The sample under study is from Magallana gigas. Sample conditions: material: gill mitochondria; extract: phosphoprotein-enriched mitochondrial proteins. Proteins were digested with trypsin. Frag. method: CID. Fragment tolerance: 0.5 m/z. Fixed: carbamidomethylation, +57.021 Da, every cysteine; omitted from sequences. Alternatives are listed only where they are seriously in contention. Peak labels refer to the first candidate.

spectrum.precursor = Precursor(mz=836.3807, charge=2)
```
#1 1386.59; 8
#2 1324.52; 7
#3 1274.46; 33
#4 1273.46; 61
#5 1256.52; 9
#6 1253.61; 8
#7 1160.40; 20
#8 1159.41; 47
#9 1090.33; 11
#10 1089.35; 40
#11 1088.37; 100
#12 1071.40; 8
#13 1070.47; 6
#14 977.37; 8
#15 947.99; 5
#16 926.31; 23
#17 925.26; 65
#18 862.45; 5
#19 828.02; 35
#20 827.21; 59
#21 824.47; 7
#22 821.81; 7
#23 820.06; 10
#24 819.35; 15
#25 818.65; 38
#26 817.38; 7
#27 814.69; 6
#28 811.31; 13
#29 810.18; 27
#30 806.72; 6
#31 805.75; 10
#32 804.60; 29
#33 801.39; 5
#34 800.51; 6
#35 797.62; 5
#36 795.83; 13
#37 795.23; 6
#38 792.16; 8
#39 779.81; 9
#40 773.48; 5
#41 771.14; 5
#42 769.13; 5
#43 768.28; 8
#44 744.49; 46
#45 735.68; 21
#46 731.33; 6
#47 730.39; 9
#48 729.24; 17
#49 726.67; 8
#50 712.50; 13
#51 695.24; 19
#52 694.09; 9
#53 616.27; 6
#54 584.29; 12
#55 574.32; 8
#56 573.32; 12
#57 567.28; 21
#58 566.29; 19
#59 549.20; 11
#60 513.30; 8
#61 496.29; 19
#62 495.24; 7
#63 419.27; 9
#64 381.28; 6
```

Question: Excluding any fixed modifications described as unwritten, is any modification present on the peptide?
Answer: Yes, the following: oxidation on M11.

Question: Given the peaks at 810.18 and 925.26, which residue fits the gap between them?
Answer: For a gap of 115.08, the match is aspartate (D), with residue mass 115.03.

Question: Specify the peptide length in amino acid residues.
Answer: Residue count: 15.

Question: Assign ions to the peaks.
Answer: b4-H2O = 381.28; y4 = 419.27; b5-H2O = 495.24; b5-NH3 = 496.29; b5 = 513.30; y5-NH3 = 549.20; b6-H2O or y5 = 566.29; b6-NH3 = 567.28; b6 = 584.29; y12++ = 694.09; y6 = 695.24; y13++ = 744.49; y14++ = 779.81; y7 = 810.18; y7 iso1 = 811.31; precursor-H2O++ = 827.21; b8 = 862.45; y8 = 925.26; y8 iso1 = 926.31; b9 = 977.37; y9-H2O = 1070.47; y9-NH3 = 1071.40; y9 = 1088.37; y9 iso1 = 1089.35; y10 = 1159.41; y10 iso1 = 1160.40; b11 = 1253.61; y11-NH3 = 1256.52; y11 = 1273.46; y11 iso1 = 1274.46; b12 = 1324.52; y12 = 1386.59

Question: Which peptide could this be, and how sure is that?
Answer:
* IATLNAYDDEM[Oxidation]ANSK | 99%

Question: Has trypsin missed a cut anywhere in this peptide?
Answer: Zero.

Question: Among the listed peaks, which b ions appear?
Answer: b5, b6, b8, b9, b11 and b12.

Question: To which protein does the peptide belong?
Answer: Neuronal membrane glycoprotein M6-b (A0A8W8KJ63), residues 261 to 275; the same sequence is also encoded elsewhere (other genes: 4).

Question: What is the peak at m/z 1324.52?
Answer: It is b12 at m/z 1324.52: the first 12 residues (IATLNAYDDEMA), charge 1+.